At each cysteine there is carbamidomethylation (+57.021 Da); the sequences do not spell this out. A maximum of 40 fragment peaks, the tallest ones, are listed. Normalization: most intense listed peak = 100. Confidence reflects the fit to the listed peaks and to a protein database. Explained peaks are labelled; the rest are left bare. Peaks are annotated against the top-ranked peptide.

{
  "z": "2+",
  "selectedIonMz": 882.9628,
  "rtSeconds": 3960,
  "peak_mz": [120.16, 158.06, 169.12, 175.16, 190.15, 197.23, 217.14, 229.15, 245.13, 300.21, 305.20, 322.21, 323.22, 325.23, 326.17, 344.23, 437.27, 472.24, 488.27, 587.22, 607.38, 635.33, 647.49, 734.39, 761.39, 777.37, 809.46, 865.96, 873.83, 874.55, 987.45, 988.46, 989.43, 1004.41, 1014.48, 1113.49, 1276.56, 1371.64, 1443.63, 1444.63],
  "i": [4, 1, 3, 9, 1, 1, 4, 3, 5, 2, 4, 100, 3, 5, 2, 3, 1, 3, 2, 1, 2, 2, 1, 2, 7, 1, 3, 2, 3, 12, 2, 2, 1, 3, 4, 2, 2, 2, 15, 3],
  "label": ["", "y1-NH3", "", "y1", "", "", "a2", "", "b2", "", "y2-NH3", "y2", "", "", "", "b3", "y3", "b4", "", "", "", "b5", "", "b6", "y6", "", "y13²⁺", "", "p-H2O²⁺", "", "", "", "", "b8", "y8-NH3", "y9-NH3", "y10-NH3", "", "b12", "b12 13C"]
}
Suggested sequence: FPVQYVNRPNLDFR
ID confidence: 99%
Other contenders: none in contention
Error: +0.2 ppm
Bond coverage: 10 of 13
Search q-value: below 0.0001
Observed mass: 1763.911 Da

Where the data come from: The protease here was trypsin. Spectra from Orbitrap Fusion Lumos. Low-resolution MS/MS; allow 0.5 m/z on fragment masses.